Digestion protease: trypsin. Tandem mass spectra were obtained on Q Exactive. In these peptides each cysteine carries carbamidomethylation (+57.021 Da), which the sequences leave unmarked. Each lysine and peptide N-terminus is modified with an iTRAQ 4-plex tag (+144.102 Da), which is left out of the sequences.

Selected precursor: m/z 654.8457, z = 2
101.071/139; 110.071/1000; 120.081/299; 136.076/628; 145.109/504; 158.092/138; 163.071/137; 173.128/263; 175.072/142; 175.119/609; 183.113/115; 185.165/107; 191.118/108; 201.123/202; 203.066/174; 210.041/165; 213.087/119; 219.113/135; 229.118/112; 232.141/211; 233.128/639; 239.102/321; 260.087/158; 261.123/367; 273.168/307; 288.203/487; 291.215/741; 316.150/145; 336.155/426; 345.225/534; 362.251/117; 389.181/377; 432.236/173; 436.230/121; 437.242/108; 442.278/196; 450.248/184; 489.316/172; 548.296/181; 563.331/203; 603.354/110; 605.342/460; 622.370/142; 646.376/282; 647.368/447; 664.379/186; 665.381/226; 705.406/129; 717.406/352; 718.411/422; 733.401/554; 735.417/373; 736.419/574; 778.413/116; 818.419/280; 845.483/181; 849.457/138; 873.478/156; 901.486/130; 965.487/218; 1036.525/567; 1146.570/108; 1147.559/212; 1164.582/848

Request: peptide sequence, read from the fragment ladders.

Precursor m/z 654.8457, charge 2+, neutral mass 1307.677 Da.

y ions, from the C-terminus, starting at water plus a proton (19.018):
y1 175.119: +156.101 = R
y2 288.203: +113.084 = L/I
y ion 818.419: +530.216 = residues not identified by this step
y ion 965.487: +147.068 = F
y ion 1036.525: +71.038 = A
From the last y ion to the intact peptide (MH+): 272.16 = Q with the terminal +144.10

The b ions, taken from the N-terminus, build up from a proton (1.007):
b1 273.168: +272.161 = Q with the terminal +144.10
b ion 548.296: +275.128 = a mass that would fit F + Q
b ion 647.368: +99.072 = V

Given the precursor mass, the b ion at 548.296 and the y ion at 818.419 break bonds that are 57.02 apart: G
Given the precursor mass, the b ion at 647.368 and the y ion at 288.203 break bonds that are 374.12 apart: residues not identified by this step

What the steps support is QAFGV<gap 374.12>LR; they leave the rest open. L stands for leucine or isoleucine, which have the same mass.

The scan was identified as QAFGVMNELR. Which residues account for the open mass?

MNE weighs 374.126, for the gap of 374.12.
Whole peptide: calculated 1307.678 Da, measured 1307.677.

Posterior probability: 0.99
Ion assignments: Imm-Q (101.071); Imm-F (120.081); intact tag (145.109); y1-NH3 (158.092); y1 (175.119); b1 (273.168); y2 (288.203); b4 (548.296); b5 (647.368); y7 (818.419); y8 (965.487); y9 (1036.525)